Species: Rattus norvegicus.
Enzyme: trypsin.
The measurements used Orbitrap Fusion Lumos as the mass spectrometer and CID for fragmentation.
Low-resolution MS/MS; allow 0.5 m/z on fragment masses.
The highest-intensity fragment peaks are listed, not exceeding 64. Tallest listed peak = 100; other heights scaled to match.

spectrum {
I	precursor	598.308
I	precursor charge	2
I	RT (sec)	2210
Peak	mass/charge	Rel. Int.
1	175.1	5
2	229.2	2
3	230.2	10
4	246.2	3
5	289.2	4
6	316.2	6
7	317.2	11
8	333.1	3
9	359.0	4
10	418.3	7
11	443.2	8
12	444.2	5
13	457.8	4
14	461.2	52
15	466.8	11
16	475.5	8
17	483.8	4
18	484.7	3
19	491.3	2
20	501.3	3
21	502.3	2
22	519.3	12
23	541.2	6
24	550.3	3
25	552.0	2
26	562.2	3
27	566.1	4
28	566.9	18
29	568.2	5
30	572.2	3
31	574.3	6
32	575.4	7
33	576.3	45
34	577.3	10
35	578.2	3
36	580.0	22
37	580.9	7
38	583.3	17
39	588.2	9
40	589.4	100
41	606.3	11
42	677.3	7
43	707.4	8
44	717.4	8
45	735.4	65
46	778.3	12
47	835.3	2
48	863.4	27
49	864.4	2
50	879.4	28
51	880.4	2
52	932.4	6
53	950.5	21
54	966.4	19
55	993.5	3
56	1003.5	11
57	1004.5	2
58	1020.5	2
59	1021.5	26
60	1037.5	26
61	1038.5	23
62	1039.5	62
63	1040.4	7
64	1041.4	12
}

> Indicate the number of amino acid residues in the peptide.
9 amino acid residues.

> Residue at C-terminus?
Arginine, symbol R.

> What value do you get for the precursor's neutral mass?
1194.601 Da = 2 × (m/z − 1.00728).

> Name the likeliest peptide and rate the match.
[TMT6plex]-STTSEQSAR
Assignment confidence: 99%
Could also be: n/a

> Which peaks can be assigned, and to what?
175.1 y1+, 229.2 y2-NH3+, 246.2 y2+, 289.2 a1+, 316.2 y3-NH3+, 317.2 b1+, 333.1 y3+, 418.3 b2+, 443.2 y4-H2O+, 461.2 y4+, 491.3 a3+, 501.3 b3-H2O+, 519.3 b3+, 572.2 y5-H2O+, 588.2 b4-H2O+, 589.4 precursor-H2O++, 606.3 b4+, 677.3 y6+, 707.4 a5+, 717.4 b5-H2O+, 735.4 b5+, 778.3 y7+, 863.4 b6+, 864.4 b6+ iso1, 879.4 y8+, 880.4 y8+ iso1, 932.4 b7-H2O+, 950.5 b7+, 1003.5 b8-H2O+, 1021.5 b8+

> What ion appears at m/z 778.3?
The ion at m/z 778.3 is y7+, corresponding to the last 7 residues (TSEQSAR), charge 1+.